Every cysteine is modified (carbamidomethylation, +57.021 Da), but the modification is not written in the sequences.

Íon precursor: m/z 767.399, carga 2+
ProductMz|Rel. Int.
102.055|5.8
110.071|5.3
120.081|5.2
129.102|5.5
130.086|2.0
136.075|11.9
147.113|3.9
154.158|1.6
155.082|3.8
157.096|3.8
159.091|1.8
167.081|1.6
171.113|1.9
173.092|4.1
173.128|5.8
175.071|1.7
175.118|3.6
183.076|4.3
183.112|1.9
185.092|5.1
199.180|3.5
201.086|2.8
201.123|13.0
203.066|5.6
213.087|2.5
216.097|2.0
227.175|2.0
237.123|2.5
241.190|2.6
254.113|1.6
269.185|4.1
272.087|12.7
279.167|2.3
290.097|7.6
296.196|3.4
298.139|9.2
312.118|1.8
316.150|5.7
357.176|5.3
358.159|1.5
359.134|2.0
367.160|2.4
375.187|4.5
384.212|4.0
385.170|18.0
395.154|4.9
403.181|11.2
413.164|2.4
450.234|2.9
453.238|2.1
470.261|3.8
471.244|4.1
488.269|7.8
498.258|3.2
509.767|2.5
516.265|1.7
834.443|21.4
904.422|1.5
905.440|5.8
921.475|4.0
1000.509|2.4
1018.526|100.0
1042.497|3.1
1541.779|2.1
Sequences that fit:
  LSDSLPSPSSLAGFR | confident
Formula: C67H108N18O23
Calculated mass: 1532.7835 Da
Share of listed intensity explained: 66%
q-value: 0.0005
Protein: E1 ubiquitin-activating enzyme (DASC09_036170, A0AAV5QP46)
Protein positions: 804-818
Residues whose order the peaks leave open: L1-S2, P8-F14
Annotation: 175.12 (y1); 834.44 (y8); 921.48 (y9); 1018.53 (y10); 509.77 (y10++); 201.12 (b2); 316.15 (b3); 403.18 (b4); 516.27 (b5); 1000.51 (y10-H2O); 183.11 (b2-H2O); 298.14 (b3-H2O); 385.17 (b4-H2O); 498.26 (b5-H2O); 173.13 (a2); 375.19 (a4); 488.27 (a5); 157.10 (int. PS-CO); 167.08 (int. PS-H2O); 175.07 (int. SS); 185.09 (int. PS); 203.07 (int. SD); 272.09 (int. SDS-H2O); 290.10 (int. SDS); 120.08 (immonium F)

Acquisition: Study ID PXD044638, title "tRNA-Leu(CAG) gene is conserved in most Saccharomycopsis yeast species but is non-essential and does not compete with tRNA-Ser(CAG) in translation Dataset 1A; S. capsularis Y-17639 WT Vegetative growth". The sample comes from Saccharomycopsis capsularis. The sample: strain: NRRL Y-17639; genotype: wild type; material: cells; medium: YPD agar; time: vegetative growth, 3 days. Peptides were produced with trypsin as the protease. The mass spectrometer was Q Exactive. Fragment m/z values are singly charged equivalents where a charge could be assigned, and as recorded otherwise.